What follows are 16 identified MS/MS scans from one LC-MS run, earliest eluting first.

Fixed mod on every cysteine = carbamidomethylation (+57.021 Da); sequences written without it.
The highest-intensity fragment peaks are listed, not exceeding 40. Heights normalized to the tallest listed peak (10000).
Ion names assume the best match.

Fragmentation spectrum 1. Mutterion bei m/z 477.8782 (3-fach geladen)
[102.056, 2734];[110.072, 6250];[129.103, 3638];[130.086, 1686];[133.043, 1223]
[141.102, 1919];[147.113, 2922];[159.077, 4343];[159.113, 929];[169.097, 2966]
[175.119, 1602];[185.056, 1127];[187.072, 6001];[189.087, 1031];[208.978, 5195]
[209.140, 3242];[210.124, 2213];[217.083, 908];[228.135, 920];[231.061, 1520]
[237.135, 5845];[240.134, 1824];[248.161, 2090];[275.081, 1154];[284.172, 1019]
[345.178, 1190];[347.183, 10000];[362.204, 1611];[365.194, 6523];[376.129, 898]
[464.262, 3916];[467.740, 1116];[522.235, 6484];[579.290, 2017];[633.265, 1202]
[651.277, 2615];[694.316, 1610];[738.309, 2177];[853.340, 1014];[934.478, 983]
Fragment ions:
m/z 147.113: y1
m/z 248.161: y2
m/z 362.204: y3
m/z 522.235: y4
m/z 651.277: y5
m/z 738.309: y6
m/z 853.340: y7
m/z 237.135: b2
m/z 365.194: b3
m/z 464.262: b4
m/z 579.290: b5
m/z 694.316: b6
m/z 129.103: y1-H2O
m/z 130.086: y1-NH3
m/z 345.178: y3-NH3
m/z 633.265: y5-H2O
m/z 347.183: b3-H2O
m/z 209.140: a2
m/z 189.087: SE-CO internal
m/z 217.083: SE internal
m/z 228.135: VQ internal
m/z 231.061: DD internal
m/z 275.081: CN internal
m/z 376.129: CNT internal
m/z 102.056: imm(E)
m/z 110.072: imm(H)
m/z 133.043: imm(C(cam))
Ranked matches: {"HVQVDDSECNTK": "99%"}
Formula: C56H90N18O24S; Explained intensity: 71%; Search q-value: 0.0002

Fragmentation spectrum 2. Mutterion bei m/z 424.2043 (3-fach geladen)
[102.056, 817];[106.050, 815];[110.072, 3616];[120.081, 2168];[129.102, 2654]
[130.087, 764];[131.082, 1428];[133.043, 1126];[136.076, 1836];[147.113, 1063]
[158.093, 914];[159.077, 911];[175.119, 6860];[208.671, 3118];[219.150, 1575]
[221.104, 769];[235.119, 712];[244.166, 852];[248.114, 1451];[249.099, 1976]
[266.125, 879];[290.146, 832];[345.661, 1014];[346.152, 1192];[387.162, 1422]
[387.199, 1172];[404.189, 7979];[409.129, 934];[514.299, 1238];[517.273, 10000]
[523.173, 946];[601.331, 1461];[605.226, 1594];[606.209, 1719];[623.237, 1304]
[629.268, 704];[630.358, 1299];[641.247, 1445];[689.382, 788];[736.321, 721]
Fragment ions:
m/z 175.119: y1
m/z 290.146: y2
m/z 404.189: y3
m/z 517.273: y4
m/z 630.358: y5
m/z 266.125: b2
m/z 641.247: b6
m/z 158.093: y1-NH3
m/z 387.162: y3-NH3
m/z 248.114: b2-H2O
m/z 249.099: b2-NH3
m/z 409.129: b3-NH3
m/z 523.173: b5-NH3
m/z 623.237: b6-H2O
m/z 736.321: b7-H2O
m/z 131.082: GT-CO internal
m/z 159.077: GT internal
m/z 110.072: imm(H)
m/z 133.043: imm(C(cam))
Ranked matches: {"QHCGGTIINDR": "99%"}
Formula: C50H83N19O18S; Explained intensity: 62%; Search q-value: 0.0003

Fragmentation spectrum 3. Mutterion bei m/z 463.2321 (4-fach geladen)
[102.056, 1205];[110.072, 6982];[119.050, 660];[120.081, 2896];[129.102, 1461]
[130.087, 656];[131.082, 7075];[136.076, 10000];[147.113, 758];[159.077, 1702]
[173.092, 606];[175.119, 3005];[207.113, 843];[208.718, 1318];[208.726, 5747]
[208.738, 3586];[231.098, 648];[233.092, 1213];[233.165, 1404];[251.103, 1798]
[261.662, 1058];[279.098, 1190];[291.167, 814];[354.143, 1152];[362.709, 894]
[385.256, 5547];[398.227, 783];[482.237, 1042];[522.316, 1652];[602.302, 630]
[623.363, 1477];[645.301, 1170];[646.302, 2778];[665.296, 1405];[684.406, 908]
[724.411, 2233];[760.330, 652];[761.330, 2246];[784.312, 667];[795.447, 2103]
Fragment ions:
m/z 175.119: y1
m/z 385.256: y3
m/z 522.316: y4
m/z 261.662: y4^2+
m/z 623.363: y5
m/z 724.411: y6
m/z 362.709: y6^2+
m/z 795.447: y7
m/z 398.227: y7^2+
m/z 159.077: b2
m/z 131.082: a2
m/z 173.092: AT internal
m/z 231.098: ET internal
m/z 354.143: TDH internal
m/z 102.056: imm(E)
m/z 110.072: imm(H)
Ranked matches: {"SATDHAETELATTHPIR": "90%"}
Formula: C77H124N24O29; Explained intensity: 45%; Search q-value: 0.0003

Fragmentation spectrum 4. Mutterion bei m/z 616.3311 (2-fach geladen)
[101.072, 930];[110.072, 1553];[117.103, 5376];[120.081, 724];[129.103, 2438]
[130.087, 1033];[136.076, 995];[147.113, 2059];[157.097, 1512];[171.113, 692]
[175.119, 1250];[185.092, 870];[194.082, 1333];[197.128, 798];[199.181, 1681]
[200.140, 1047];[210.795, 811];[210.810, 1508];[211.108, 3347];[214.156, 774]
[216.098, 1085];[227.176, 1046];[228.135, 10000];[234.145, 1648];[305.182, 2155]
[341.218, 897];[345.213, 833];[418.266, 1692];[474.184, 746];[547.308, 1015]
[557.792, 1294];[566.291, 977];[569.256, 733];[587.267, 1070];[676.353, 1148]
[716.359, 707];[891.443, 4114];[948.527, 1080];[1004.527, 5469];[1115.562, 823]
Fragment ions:
m/z 147.113: y1
m/z 234.145: y2
m/z 305.182: y3
m/z 418.266: y4
m/z 547.308: y5
m/z 676.353: y6
m/z 891.443: y8
m/z 1004.527: y9
m/z 228.135: b2
m/z 341.218: b3
m/z 129.103: y1-H2O
m/z 130.087: y1-NH3
m/z 1115.562: y10-NH3
m/z 557.792: y10-H2O^2+
m/z 211.108: b2-NH3
m/z 200.140: a2
m/z 216.098: SQ internal
m/z 474.184: SQEE internal
m/z 101.072: imm(Q)
Ranked matches: {"VQLSQEELASK": "99%"}
Formula: C52H90N14O20; Explained intensity: 62%; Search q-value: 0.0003

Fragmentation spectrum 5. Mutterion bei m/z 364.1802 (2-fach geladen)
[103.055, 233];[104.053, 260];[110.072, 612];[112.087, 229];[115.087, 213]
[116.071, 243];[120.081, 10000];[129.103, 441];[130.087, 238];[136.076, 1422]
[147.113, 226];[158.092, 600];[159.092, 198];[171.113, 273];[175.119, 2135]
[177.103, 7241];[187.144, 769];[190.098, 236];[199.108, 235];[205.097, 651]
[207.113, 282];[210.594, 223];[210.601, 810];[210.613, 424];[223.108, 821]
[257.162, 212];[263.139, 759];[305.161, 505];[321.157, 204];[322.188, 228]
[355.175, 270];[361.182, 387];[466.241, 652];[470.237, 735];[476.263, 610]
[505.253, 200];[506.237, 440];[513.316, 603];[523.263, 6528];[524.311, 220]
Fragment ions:
m/z 175.119: y1
m/z 322.188: y2
m/z 466.241: y4
m/z 523.263: y5
m/z 205.097: b2
m/z 158.092: y1-NH3
m/z 305.161: y2-NH3
m/z 505.253: y5-H2O
m/z 506.237: y5-NH3
m/z 177.103: a2
m/z 355.175: precursor-H2O^2+
m/z 112.087: imm(R-NH3)
m/z 120.081: imm(F)
Ranked matches: {"GFGGSFR": "90%"}
Formula: C33H46N10O9; Explained intensity: 71%; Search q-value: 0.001

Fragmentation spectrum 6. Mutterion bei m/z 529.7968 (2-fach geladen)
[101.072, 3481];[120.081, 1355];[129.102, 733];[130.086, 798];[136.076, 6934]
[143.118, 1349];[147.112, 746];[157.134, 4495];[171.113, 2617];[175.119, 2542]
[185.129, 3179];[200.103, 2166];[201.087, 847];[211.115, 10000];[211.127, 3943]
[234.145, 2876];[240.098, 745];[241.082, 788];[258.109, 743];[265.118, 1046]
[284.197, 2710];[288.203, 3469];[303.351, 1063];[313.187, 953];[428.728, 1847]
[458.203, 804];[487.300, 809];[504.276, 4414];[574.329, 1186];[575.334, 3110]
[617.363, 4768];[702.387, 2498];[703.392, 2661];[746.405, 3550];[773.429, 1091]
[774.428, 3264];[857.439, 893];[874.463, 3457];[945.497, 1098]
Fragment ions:
m/z 175.119: y1
m/z 288.203: y2
m/z 504.276: y4
m/z 617.363: y5
m/z 746.405: y6
m/z 874.463: y7
m/z 945.497: y8
m/z 185.129: b2
m/z 313.187: b3
m/z 857.439: y7-NH3
m/z 428.728: y7-H2O^2+
m/z 157.134: a2
m/z 101.072: imm(Q)
Ranked matches: {"LAQEISELR": "99%"}
Formula: C45H79N13O16; Explained intensity: 40%; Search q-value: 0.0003
Probably mixed in: GLLAQSGAIAR [z=2] - b2 171.113, b3 284.197, y5 487.300, y6 574.329, y7 702.387, y8 773.429

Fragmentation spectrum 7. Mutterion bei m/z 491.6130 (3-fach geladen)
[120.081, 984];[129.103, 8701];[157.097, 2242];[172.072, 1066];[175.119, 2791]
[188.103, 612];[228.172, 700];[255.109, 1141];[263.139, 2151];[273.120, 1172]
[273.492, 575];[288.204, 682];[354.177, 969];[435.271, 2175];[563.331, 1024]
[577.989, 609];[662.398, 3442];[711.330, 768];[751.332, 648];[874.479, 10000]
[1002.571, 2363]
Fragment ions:
m/z 175.119: y1
m/z 288.204: y2
m/z 435.271: y3
m/z 563.331: y4
m/z 662.398: y5
m/z 874.479: y7
m/z 1002.571: y8
m/z 157.097: b2
m/z 354.177: b4-H2O
m/z 129.103: a2
m/z 172.072: GN internal
m/z 228.172: VK internal
m/z 255.109: GNT-H2O internal
m/z 273.120: GNT internal
m/z 120.081: imm(F)
Ranked matches: {"VGNTVKPDVQFLR": "99%"}
Formula: C66H109N19O19; Explained intensity: 88%; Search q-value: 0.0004

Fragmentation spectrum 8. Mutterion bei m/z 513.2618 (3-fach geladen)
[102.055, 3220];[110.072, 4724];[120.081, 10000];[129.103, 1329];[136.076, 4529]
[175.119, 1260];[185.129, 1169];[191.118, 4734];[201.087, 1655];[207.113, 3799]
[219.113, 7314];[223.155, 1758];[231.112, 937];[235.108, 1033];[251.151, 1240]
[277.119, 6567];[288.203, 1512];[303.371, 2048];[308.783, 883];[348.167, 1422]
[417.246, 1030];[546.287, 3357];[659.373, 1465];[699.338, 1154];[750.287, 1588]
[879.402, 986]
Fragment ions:
m/z 175.119: y1
m/z 288.203: y2
m/z 417.246: y3
m/z 546.287: y4
m/z 659.373: y5
m/z 879.402: b8
m/z 102.055: imm(E)
m/z 136.076: imm(Y)
Ranked matches: {"KANMYAAELEELR": "90%"}
Formula: C66H108N18O22S; Explained intensity: 25%; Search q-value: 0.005

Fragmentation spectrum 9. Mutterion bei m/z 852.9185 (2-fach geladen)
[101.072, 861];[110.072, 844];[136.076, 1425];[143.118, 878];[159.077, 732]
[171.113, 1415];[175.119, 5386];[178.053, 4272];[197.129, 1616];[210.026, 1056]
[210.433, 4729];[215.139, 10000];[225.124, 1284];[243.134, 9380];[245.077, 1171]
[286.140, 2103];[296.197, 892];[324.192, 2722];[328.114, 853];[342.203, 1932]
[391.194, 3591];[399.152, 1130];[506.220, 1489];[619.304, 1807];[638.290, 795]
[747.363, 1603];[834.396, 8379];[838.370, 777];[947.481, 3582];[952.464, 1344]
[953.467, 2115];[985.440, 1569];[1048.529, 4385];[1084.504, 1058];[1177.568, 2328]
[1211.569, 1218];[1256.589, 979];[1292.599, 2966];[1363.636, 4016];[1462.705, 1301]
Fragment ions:
m/z 175.119: y1
m/z 391.194: y3
m/z 506.220: y4
m/z 619.304: y5
m/z 747.363: y6
m/z 834.396: y7
m/z 947.481: y8
m/z 1048.529: y9
m/z 1177.568: y10
m/z 1292.599: y11
m/z 1363.636: y12
m/z 1462.705: y13
m/z 243.134: b2
m/z 342.203: b3
m/z 638.290: y11-NH3^2+
m/z 225.124: b2-H2O
m/z 324.192: b3-H2O
m/z 215.139: a2
m/z 143.118: VA-CO internal
m/z 171.113: VA internal
m/z 245.077: DE internal
m/z 286.140: VAD internal
m/z 101.072: imm(Q)
Ranked matches: {"EIVADETISQLDTDR": "99%"}
Formula: C70H117N19O30; Explained intensity: 73%; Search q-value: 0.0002

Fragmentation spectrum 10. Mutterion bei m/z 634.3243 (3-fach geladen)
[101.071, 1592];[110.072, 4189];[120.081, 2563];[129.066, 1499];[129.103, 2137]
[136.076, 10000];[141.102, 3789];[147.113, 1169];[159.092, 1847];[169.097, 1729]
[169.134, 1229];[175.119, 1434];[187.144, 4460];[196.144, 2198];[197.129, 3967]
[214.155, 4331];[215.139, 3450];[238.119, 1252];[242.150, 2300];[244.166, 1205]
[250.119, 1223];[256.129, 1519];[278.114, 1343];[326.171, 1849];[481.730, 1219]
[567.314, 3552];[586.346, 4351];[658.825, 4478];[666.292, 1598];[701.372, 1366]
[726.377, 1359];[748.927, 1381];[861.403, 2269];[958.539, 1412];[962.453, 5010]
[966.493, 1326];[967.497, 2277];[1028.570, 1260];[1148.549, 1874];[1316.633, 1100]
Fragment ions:
m/z 147.113: y1
m/z 244.166: y2
m/z 586.346: y4
m/z 701.372: y5
m/z 861.403: y6
m/z 962.453: y7
m/z 481.730: y7^2+
m/z 1148.549: y9
m/z 1316.633: y11
m/z 658.825: y11^2+
m/z 242.150: b2
m/z 129.103: y1-H2O
m/z 326.171: b3-NH3
m/z 567.314: b5-H2O
m/z 101.071: a1
m/z 214.155: a2
m/z 141.102: PA-CO internal
m/z 169.097: PA internal
m/z 187.144: IT-CO internal
m/z 197.129: IT-H2O internal
m/z 215.139: IT internal
m/z 238.119: PAS-H2O internal
m/z 256.129: PAS internal
m/z 159.092: imm(W)
Ranked matches: {"QITLEPASVTCDWRPK": "99%"}
Formula: C83H133N23O26S; Explained intensity: 63%; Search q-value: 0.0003

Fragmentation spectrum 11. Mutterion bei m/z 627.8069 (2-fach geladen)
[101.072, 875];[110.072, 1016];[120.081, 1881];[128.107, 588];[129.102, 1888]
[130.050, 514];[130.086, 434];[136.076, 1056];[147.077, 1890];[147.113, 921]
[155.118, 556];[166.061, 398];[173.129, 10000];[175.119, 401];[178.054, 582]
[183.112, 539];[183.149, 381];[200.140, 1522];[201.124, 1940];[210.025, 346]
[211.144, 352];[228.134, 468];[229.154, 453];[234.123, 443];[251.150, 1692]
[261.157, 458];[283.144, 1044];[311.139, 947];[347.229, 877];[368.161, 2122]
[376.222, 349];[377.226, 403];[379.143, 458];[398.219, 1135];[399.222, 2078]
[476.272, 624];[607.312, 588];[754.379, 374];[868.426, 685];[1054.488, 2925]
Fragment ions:
m/z 147.113: y1
m/z 347.229: y3
m/z 476.272: y4
m/z 607.312: y5
m/z 754.379: y6
m/z 868.426: y7
m/z 1054.488: y9
m/z 201.124: b2
m/z 129.102: y1-H2O
m/z 130.086: y1-NH3
m/z 183.112: b2-H2O
m/z 173.129: a2
m/z 120.081: imm(F)
Ranked matches: {"TVGENFMESLK": "99%"}
Formula: C54H87N13O19S; Explained intensity: 51%; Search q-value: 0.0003

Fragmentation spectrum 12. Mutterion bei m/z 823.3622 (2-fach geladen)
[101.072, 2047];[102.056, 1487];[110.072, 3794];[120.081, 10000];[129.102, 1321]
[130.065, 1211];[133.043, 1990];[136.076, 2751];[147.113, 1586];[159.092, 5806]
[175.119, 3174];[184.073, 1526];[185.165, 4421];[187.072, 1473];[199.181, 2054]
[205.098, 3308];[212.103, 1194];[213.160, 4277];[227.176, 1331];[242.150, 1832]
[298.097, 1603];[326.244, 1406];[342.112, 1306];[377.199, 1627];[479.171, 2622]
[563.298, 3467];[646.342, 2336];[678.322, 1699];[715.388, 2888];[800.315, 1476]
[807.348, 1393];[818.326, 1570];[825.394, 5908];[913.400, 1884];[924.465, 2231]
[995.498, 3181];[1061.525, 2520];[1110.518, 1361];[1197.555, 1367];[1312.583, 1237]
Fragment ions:
m/z 175.119: y1
m/z 377.199: y3
m/z 563.298: y5
m/z 678.322: y6
m/z 825.394: y7
m/z 924.465: y8
m/z 995.498: y9
m/z 1110.518: y10
m/z 1197.555: y11
m/z 1312.583: y12
m/z 205.098: b2
m/z 102.056: imm(E)
m/z 120.081: imm(F)
Ranked matches: {"FGEDSDAVFDSVMAR": "99%"}
Formula: C70H104N18O26S; Explained intensity: 40%; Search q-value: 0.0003

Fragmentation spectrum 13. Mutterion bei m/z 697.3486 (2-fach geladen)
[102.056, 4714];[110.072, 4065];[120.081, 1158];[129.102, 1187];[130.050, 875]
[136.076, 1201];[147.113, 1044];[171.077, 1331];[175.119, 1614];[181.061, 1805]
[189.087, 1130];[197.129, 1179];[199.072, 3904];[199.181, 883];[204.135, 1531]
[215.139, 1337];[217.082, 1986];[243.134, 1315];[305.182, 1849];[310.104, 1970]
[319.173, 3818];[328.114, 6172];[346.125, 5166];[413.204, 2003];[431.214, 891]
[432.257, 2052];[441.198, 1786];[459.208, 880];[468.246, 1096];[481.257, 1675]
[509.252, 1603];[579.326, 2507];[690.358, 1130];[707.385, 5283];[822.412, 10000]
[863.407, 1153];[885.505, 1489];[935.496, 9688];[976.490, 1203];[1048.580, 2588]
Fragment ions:
m/z 175.119: y1
m/z 319.173: y3
m/z 432.257: y4
m/z 579.326: y5
m/z 707.385: y6
m/z 822.412: y7
m/z 935.496: y8
m/z 468.246: y8^2+
m/z 1048.580: y9
m/z 217.082: b2
m/z 346.125: b3
m/z 459.208: b4
m/z 690.358: y6-NH3
m/z 199.072: b2-H2O
m/z 328.114: b3-H2O
m/z 441.198: b4-H2O
m/z 102.056: a1
m/z 189.087: a2
m/z 431.214: a4
m/z 215.139: EI-CO internal
m/z 243.134: EI internal
m/z 120.081: imm(F)
Ranked matches: {"ESEIIDQFLGSR": "90%"}
Formula: C60H96N16O22; Explained intensity: 71%; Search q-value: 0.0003

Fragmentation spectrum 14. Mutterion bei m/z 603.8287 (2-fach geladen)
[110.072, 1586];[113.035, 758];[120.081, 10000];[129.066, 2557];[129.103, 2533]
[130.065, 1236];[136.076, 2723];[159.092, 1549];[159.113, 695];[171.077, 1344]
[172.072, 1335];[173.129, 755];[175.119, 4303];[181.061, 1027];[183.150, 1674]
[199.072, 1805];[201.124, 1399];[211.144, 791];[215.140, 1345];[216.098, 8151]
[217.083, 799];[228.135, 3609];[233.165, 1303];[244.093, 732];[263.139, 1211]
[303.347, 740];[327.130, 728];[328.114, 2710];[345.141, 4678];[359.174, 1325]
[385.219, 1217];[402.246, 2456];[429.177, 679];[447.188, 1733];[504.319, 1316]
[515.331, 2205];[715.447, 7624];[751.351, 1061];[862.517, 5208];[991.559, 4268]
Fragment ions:
m/z 175.119: y1
m/z 402.246: y3
m/z 515.331: y4
m/z 715.447: y6
m/z 862.517: y7
m/z 991.559: y8
m/z 216.098: b2
m/z 345.141: b3
m/z 385.219: y3-NH3
m/z 199.072: b2-NH3
m/z 327.130: b3-H2O
m/z 328.114: b3-NH3
m/z 173.129: LS-CO internal
m/z 201.124: LS internal
m/z 228.135: LN internal
m/z 244.093: NE internal
m/z 120.081: imm(F)
Ranked matches: {"TNEFLSILNR": "99%"}
Formula: C53H87N15O17; Explained intensity: 66%; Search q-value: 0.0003

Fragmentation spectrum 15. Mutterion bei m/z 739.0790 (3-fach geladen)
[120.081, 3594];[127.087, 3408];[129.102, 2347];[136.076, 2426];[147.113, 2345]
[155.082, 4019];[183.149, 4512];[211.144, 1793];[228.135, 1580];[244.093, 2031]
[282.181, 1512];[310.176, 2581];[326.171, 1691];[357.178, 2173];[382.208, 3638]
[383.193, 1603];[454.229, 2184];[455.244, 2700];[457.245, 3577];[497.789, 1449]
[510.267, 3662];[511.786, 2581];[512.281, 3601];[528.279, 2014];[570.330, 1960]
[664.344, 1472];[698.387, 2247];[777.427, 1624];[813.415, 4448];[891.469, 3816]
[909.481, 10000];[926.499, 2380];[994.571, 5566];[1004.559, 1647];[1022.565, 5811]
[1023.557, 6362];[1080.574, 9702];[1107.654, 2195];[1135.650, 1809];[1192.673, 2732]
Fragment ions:
m/z 147.113: y1
m/z 310.176: y2
m/z 457.245: y3
m/z 570.330: y4
m/z 698.387: y5
m/z 813.415: y6
m/z 926.499: y7
m/z 1023.557: y8
m/z 512.281: y8^2+
m/z 1080.574: y9
m/z 528.279: b4
m/z 909.481: b8
m/z 455.244: b8^2+
m/z 1022.565: b9
m/z 511.786: b9^2+
m/z 1135.650: b10
m/z 1192.673: b11
m/z 129.102: y1-H2O
m/z 510.267: b4-H2O
m/z 664.344: b6-H2O
m/z 777.427: b7-H2O
m/z 891.469: b8-H2O
m/z 1004.559: b9-H2O
m/z 994.571: a9
m/z 1107.654: a10
m/z 127.087: PG-CO internal
m/z 155.082: PG internal
m/z 183.149: PI-CO internal
m/z 211.144: PI internal
m/z 228.135: LN internal
m/z 244.093: DQ internal
m/z 326.171: PID internal
m/z 357.178: IDQ internal
m/z 382.208: PGLN internal
m/z 383.193: GPID internal
m/z 454.229: PIDQ internal
m/z 120.081: imm(F)
m/z 136.076: imm(Y)
Ranked matches: {"EELRPGLNLLGPIDQIFYK": "99%"}
Formula: C103H163N25O29; Explained intensity: 98%; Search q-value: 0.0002

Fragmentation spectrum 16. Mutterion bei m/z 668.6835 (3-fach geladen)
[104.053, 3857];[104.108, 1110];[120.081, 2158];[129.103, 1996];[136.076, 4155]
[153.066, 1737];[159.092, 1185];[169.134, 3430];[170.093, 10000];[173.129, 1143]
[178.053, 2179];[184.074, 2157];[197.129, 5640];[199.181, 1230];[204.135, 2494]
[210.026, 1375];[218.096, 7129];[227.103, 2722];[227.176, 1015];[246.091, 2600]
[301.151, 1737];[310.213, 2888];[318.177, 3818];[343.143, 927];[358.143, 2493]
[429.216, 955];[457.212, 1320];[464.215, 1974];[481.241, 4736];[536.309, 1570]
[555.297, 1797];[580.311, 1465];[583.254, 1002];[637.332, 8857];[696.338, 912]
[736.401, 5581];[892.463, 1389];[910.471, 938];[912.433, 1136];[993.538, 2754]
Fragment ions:
m/z 204.135: y2
m/z 318.177: y3
m/z 481.241: y4
m/z 580.311: y5
m/z 637.332: y6
m/z 736.401: y7
m/z 993.538: y10
m/z 246.091: b2
m/z 343.143: b3
m/z 555.297: b5
m/z 912.433: b8
m/z 129.103: y1-H2O
m/z 301.151: y3-NH3
m/z 464.215: y4-NH3
m/z 218.096: a2
m/z 169.134: PV-CO internal
m/z 197.129: PV internal
m/z 227.103: PE internal
m/z 310.213: PVL internal
m/z 358.143: PEM internal
m/z 457.212: PEMV internal
m/z 536.309: PVLPE internal
m/z 104.053: imm(M)
m/z 136.076: imm(Y)
Ranked matches: {"NMPVLPEMVGSIVGVYNGK": "99%"}
Formula: C89H146N22O26S2; Explained intensity: 72%; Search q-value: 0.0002

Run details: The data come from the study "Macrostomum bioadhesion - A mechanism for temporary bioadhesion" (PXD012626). Organism of origin: Macrostomum lignano. Sample details: strain: DV1; material: tail tissue; extract: deglycosylated. Protease: trypsin. For these measurements the instrument was Q Exactive and fragmentation was done by HCD.